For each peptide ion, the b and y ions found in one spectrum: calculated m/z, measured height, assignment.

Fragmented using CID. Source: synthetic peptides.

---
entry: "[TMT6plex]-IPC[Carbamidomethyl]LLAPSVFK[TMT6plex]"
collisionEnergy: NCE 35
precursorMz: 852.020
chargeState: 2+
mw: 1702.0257
peaks:
- mz: 343.25
  intensity: 250
  annotation: "b1"
- mz: 376.28
  intensity: 40
  annotation: "y1"
- mz: 523.34
  intensity: 80
  annotation: "y2"
- mz: 600.34
  intensity: 20
  annotation: "b3"
- mz: 622.41
  intensity: 30
  annotation: "y3"
- mz: 680.90
  intensity: 80
  annotation: "y10²⁺"
- mz: 709.44
  intensity: 20
  annotation: "y4"
- mz: 713.42
  intensity: 80
  annotation: "b4"
- mz: 806.50
  intensity: 620
  annotation: "y5"
- mz: 826.51
  intensity: 140
  annotation: "b5"
- mz: 877.53
  intensity: 220
  annotation: "y6"
- mz: 897.54
  intensity: 220
  annotation: "b6"
- mz: 990.62
  intensity: 120
  annotation: "y7"
- mz: 1081.63
  intensity: 10
  annotation: "b8"
- mz: 1103.70
  intensity: 40
  annotation: "y8"
- mz: 1180.70
  intensity: 30
  annotation: "b9"
- mz: 1263.73
  intensity: 20
  annotation: "y9"
- mz: 1327.76
  intensity: 30
  annotation: "b10"
- mz: 1360.79
  intensity: 1000
  annotation: "y10"

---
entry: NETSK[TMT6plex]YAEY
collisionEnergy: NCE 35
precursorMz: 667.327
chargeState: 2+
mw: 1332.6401
peaks:
- mz: 244.09
  intensity: 49
  annotation: "b2"
- mz: 311.12
  intensity: 98
  annotation: "y2"
- mz: 345.14
  intensity: 49
  annotation: "b3"
- mz: 382.16
  intensity: 49
  annotation: "y3"
- mz: 476.75
  intensity: 49
  annotation: "b6²⁺"
- mz: 495.26
  intensity: 49
  annotation: "y6²⁺"
- mz: 512.27
  intensity: 171
  annotation: "b7²⁺"
- mz: 545.22
  intensity: 293
  annotation: "y4"
- mz: 576.79
  intensity: 1000
  annotation: "b8²⁺"
- mz: 610.31
  intensity: 49
  annotation: "y8²⁺"
- mz: 789.43
  intensity: 244
  annotation: "b5"
- mz: 902.48
  intensity: 73
  annotation: "y5"
- mz: 952.49
  intensity: 195
  annotation: "b6"
- mz: 989.51
  intensity: 146
  annotation: "y6"
- mz: 1023.53
  intensity: 390
  annotation: "b7"
- mz: 1090.56
  intensity: 98
  annotation: "y7"

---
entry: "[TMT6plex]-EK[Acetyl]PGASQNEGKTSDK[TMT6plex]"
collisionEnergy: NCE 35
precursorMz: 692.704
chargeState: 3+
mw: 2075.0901
peaks:
- mz: 265.16
  intensity: 10
  annotation: "b2²⁺"
- mz: 289.67
  intensity: 20
  annotation: "y3²⁺"
- mz: 313.69
  intensity: 50
  annotation: "b3²⁺"
- mz: 340.19
  intensity: 10
  annotation: "y4²⁺"
- mz: 342.20
  intensity: 50
  annotation: "b4²⁺"
- mz: 359.21
  intensity: 100
  annotation: "b1"
- mz: 376.28
  intensity: 480
  annotation: "y1"
- mz: 377.72
  intensity: 200
  annotation: "b5²⁺"
- mz: 404.24
  intensity: 40
  annotation: "y5²⁺"
- mz: 421.23
  intensity: 30
  annotation: "b6²⁺"
- mz: 432.75
  intensity: 130
  annotation: "y6²⁺"
- mz: 485.26
  intensity: 50
  annotation: "b7²⁺"
- mz: 491.30
  intensity: 160
  annotation: "y2"
- mz: 497.27
  intensity: 50
  annotation: "y7²⁺"
- mz: 529.32
  intensity: 460
  annotation: "b2"
- mz: 542.29
  intensity: 80
  annotation: "b8²⁺"
- mz: 554.30
  intensity: 90
  annotation: "y8²⁺"
- mz: 578.33
  intensity: 470
  annotation: "y3"
- mz: 606.81
  intensity: 150
  annotation: "b9²⁺"
- mz: 618.33
  intensity: 90
  annotation: "y9²⁺"
- mz: 626.37
  intensity: 140
  annotation: "b3"
- mz: 635.32
  intensity: 120
  annotation: "b10²⁺"
- mz: 661.84
  intensity: 1000
  annotation: "y10²⁺"
- mz: 679.38
  intensity: 770
  annotation: "y4"
- mz: 683.39
  intensity: 490
  annotation: "b4"
- mz: 699.36
  intensity: 10
  annotation: "b11²⁺"
- mz: 725.87
  intensity: 40
  annotation: "y12²⁺"
- mz: 749.89
  intensity: 140
  annotation: "b12²⁺"
- mz: 754.43
  intensity: 250
  annotation: "b5"
- mz: 774.40
  intensity: 200
  annotation: "y13²⁺"
- mz: 793.40
  intensity: 70
  annotation: "b13²⁺"
- mz: 807.48
  intensity: 70
  annotation: "y5"
- mz: 841.46
  intensity: 140
  annotation: "b6"
- mz: 850.92
  intensity: 350
  annotation: "b14²⁺"
- mz: 859.45
  intensity: 110
  annotation: "y14²⁺"
- mz: 864.50
  intensity: 200
  annotation: "y6"
- mz: 969.52
  intensity: 150
  annotation: "b7"
- mz: 993.54
  intensity: 80
  annotation: "y7"
- mz: 1083.56
  intensity: 90
  annotation: "b8"
- mz: 1107.58
  intensity: 40
  annotation: "y8"
- mz: 1212.61
  intensity: 180
  annotation: "b9"
- mz: 1269.63
  intensity: 80
  annotation: "b10"
- mz: 1397.72
  intensity: 20
  annotation: "b11"

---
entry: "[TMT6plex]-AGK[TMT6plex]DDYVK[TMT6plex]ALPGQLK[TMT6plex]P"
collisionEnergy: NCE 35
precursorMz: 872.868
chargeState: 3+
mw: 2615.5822
peaks:
- mz: 386.25
  intensity: 18
  annotation: "y5²⁺"
- mz: 415.76
  intensity: 53
  annotation: "b4²⁺"
- mz: 473.33
  intensity: 263
  annotation: "y2"
- mz: 554.81
  intensity: 18
  annotation: "b6²⁺"
- mz: 586.41
  intensity: 70
  annotation: "y3"
- mz: 604.34
  intensity: 70
  annotation: "b7²⁺"
- mz: 705.47
  intensity: 105
  annotation: "y9²⁺"
- mz: 714.47
  intensity: 88
  annotation: "y4"
- mz: 715.49
  intensity: 70
  annotation: "b3"
- mz: 755.00
  intensity: 316
  annotation: "y10²⁺"
- mz: 771.49
  intensity: 140
  annotation: "y5"
- mz: 782.97
  intensity: 877
  annotation: "b8²⁺"
- mz: 818.49
  intensity: 1000
  annotation: "b9²⁺"
- mz: 830.51
  intensity: 263
  annotation: "b4"
- mz: 836.53
  intensity: 702
  annotation: "y11²⁺"
- mz: 875.03
  intensity: 123
  annotation: "b10²⁺"
- mz: 894.05
  intensity: 211
  annotation: "y12²⁺"
- mz: 923.56
  intensity: 18
  annotation: "b11²⁺"
- mz: 945.54
  intensity: 456
  annotation: "b5"
- mz: 952.07
  intensity: 53
  annotation: "b12²⁺"
- mz: 981.63
  intensity: 105
  annotation: "y7"
- mz: 1016.10
  intensity: 158
  annotation: "b13²⁺"
- mz: 1052.67
  intensity: 88
  annotation: "y8"
- mz: 1072.64
  intensity: 88
  annotation: "b14²⁺"
- mz: 1108.60
  intensity: 35
  annotation: "b6"
- mz: 1158.70
  intensity: 70
  annotation: "y15²⁺"
- mz: 1207.67
  intensity: 70
  annotation: "b7"
- mz: 1409.92
  intensity: 35
  annotation: "y9"
- mz: 1672.06
  intensity: 18
  annotation: "y11"
- mz: 1749.05
  intensity: 18
  annotation: "b10"

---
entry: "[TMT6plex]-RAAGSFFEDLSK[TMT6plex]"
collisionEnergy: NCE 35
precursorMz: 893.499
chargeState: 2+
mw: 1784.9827
peaks:
- mz: 376.28
  intensity: 150
  annotation: "y1"
- mz: 386.27
  intensity: 60
  annotation: "b1"
- mz: 457.31
  intensity: 20
  annotation: "b2"
- mz: 463.31
  intensity: 100
  annotation: "y2"
- mz: 528.35
  intensity: 30
  annotation: "b3"
- mz: 576.39
  intensity: 860
  annotation: "y3"
- mz: 585.37
  intensity: 10
  annotation: "b4"
- mz: 605.81
  intensity: 90
  annotation: "b9²⁺"
- mz: 662.35
  intensity: 10
  annotation: "b10²⁺"
- mz: 672.40
  intensity: 40
  annotation: "b5"
- mz: 691.42
  intensity: 260
  annotation: "y4"
- mz: 705.86
  intensity: 10
  annotation: "b11²⁺"
- mz: 819.47
  intensity: 30
  annotation: "b6"
- mz: 820.46
  intensity: 60
  annotation: "y5"
- mz: 966.54
  intensity: 50
  annotation: "b7"
- mz: 967.53
  intensity: 60
  annotation: "y6"
- mz: 1095.58
  intensity: 200
  annotation: "b8"
- mz: 1114.60
  intensity: 50
  annotation: "y7"
- mz: 1201.63
  intensity: 20
  annotation: "y8"
- mz: 1210.61
  intensity: 1000
  annotation: "b9"
- mz: 1258.65
  intensity: 40
  annotation: "y9"
- mz: 1323.69
  intensity: 40
  annotation: "b10"
- mz: 1329.69
  intensity: 70
  annotation: "y10"
- mz: 1400.73
  intensity: 150
  annotation: "y11"
- mz: 1410.72
  intensity: 60
  annotation: "b11"

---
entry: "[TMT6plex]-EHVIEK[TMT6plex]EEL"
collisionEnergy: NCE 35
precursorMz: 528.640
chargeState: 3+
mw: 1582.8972
peaks:
- mz: 248.64
  intensity: 250
  annotation: "b2²⁺"
- mz: 261.14
  intensity: 50
  annotation: "y2"
- mz: 298.17
  intensity: 350
  annotation: "b3²⁺"
- mz: 354.72
  intensity: 400
  annotation: "b4²⁺"
- mz: 359.21
  intensity: 50
  annotation: "b1"
- mz: 390.19
  intensity: 100
  annotation: "y3"
- mz: 419.24
  intensity: 350
  annotation: "b5²⁺"
- mz: 495.29
  intensity: 300
  annotation: "y6²⁺"
- mz: 496.27
  intensity: 1000
  annotation: "b2"
- mz: 595.34
  intensity: 750
  annotation: "b3"
- mz: 597.87
  intensity: 850
  annotation: "b6²⁺"
- mz: 613.35
  intensity: 50
  annotation: "y8²⁺"
- mz: 662.39
  intensity: 550
  annotation: "b7²⁺"
- mz: 708.42
  intensity: 100
  annotation: "b4"
- mz: 726.91
  intensity: 150
  annotation: "b8²⁺"
- mz: 747.45
  intensity: 250
  annotation: "y4"
- mz: 876.49
  intensity: 500
  annotation: "y5"
- mz: 989.57
  intensity: 150
  annotation: "y6"

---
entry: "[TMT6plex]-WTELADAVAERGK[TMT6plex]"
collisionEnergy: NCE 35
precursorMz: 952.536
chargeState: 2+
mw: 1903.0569
peaks:
- mz: 376.28
  intensity: 750
  annotation: "y1"
- mz: 416.25
  intensity: 167
  annotation: "b1"
- mz: 433.30
  intensity: 111
  annotation: "y2"
- mz: 480.30
  intensity: 83
  annotation: "y7²⁺"
- mz: 517.30
  intensity: 222
  annotation: "b2"
- mz: 573.33
  intensity: 56
  annotation: "y9²⁺"
- mz: 589.40
  intensity: 250
  annotation: "y3"
- mz: 629.87
  intensity: 56
  annotation: "y10²⁺"
- mz: 646.34
  intensity: 444
  annotation: "b3"
- mz: 694.39
  intensity: 83
  annotation: "y11²⁺"
- mz: 718.44
  intensity: 194
  annotation: "y4"
- mz: 736.39
  intensity: 194
  annotation: "b11²⁺"
- mz: 744.91
  intensity: 194
  annotation: "y12²⁺"
- mz: 759.42
  intensity: 389
  annotation: "b4"
- mz: 764.90
  intensity: 194
  annotation: "b12²⁺"
- mz: 789.48
  intensity: 333
  annotation: "y5"
- mz: 830.46
  intensity: 778
  annotation: "b5"
- mz: 888.55
  intensity: 1000
  annotation: "y6"
- mz: 945.49
  intensity: 194
  annotation: "b6"
- mz: 959.58
  intensity: 722
  annotation: "y7"
- mz: 1016.53
  intensity: 222
  annotation: "b7"
- mz: 1074.61
  intensity: 250
  annotation: "y8"
- mz: 1115.59
  intensity: 139
  annotation: "b8"
- mz: 1145.65
  intensity: 250
  annotation: "y9"
- mz: 1186.63
  intensity: 139
  annotation: "b9"
- mz: 1258.73
  intensity: 194
  annotation: "y10"
- mz: 1315.67
  intensity: 111
  annotation: "b10"
- mz: 1387.77
  intensity: 167
  annotation: "y11"
- mz: 1471.77
  intensity: 83
  annotation: "b11"
- mz: 1488.82
  intensity: 167
  annotation: "y12"
- mz: 1528.80
  intensity: 389
  annotation: "b12"

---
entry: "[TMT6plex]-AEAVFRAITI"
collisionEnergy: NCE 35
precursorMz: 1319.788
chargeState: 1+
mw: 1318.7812
peaks:
- mz: 430.25
  intensity: 160
  annotation: "b2"
- mz: 501.29
  intensity: 270
  annotation: "b3"
- mz: 573.37
  intensity: 30
  annotation: "y5"
- mz: 600.36
  intensity: 420
  annotation: "b4"
- mz: 720.44
  intensity: 50
  annotation: "y6"
- mz: 747.42
  intensity: 270
  annotation: "b5"
- mz: 819.51
  intensity: 40
  annotation: "y7"
- mz: 890.55
  intensity: 1000
  annotation: "y8"
- mz: 903.52
  intensity: 410
  annotation: "b6"
- mz: 974.56
  intensity: 140
  annotation: "b7"
- mz: 1019.59
  intensity: 40
  annotation: "y9"
- mz: 1087.65
  intensity: 170
  annotation: "b8"
- mz: 1188.69
  intensity: 240
  annotation: "b9"

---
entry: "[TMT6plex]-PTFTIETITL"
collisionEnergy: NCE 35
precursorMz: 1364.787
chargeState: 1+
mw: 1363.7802
peaks:
- mz: 428.27
  intensity: 14
  annotation: "b2"
- mz: 575.34
  intensity: 57
  annotation: "b3"
- mz: 676.39
  intensity: 157
  annotation: "b4"
- mz: 789.47
  intensity: 243
  annotation: "b5"
- mz: 918.51
  intensity: 586
  annotation: "b6"
- mz: 1019.56
  intensity: 814
  annotation: "b7"
- mz: 1132.65
  intensity: 814
  annotation: "b8"
- mz: 1233.69
  intensity: 1000
  annotation: "b9"

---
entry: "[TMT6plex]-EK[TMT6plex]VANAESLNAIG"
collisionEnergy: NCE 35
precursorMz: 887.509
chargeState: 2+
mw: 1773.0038
peaks:
- mz: 536.33
  intensity: 20
  annotation: "b6²⁺"
- mz: 600.85
  intensity: 80
  annotation: "b7²⁺"
- mz: 644.37
  intensity: 90
  annotation: "b8²⁺"
- mz: 700.91
  intensity: 80
  annotation: "b9²⁺"
- mz: 716.47
  intensity: 10
  annotation: "b2"
- mz: 757.93
  intensity: 270
  annotation: "b10²⁺"
- mz: 793.45
  intensity: 1000
  annotation: "b11²⁺"
- mz: 815.54
  intensity: 20
  annotation: "b3"
- mz: 849.99
  intensity: 360
  annotation: "b12²⁺"
- mz: 1000.62
  intensity: 10
  annotation: "b5"
- mz: 1071.66
  intensity: 20
  annotation: "b6"
- mz: 1200.70
  intensity: 30
  annotation: "b7"
- mz: 1287.73
  intensity: 10
  annotation: "b8"
- mz: 1400.81
  intensity: 20
  annotation: "b9"

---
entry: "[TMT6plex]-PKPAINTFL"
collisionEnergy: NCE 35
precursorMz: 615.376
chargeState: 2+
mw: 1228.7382
peaks:
- mz: 279.17
  intensity: 60
  annotation: "y2"
- mz: 312.21
  intensity: 10
  annotation: "b4²⁺"
- mz: 368.75
  intensity: 20
  annotation: "b5²⁺"
- mz: 380.22
  intensity: 20
  annotation: "y3"
- mz: 425.77
  intensity: 80
  annotation: "b6²⁺"
- mz: 455.32
  intensity: 470
  annotation: "b2"
- mz: 476.29
  intensity: 270
  annotation: "b7²⁺"
- mz: 494.26
  intensity: 70
  annotation: "y4"
- mz: 549.83
  intensity: 1000
  annotation: "b8²⁺"
- mz: 607.34
  intensity: 100
  annotation: "y5"
- mz: 623.41
  intensity: 80
  annotation: "b4"
- mz: 736.49
  intensity: 280
  annotation: "b5"
- mz: 775.43
  intensity: 480
  annotation: "y7"
- mz: 850.53
  intensity: 120
  annotation: "b6"
- mz: 951.58
  intensity: 70
  annotation: "b7"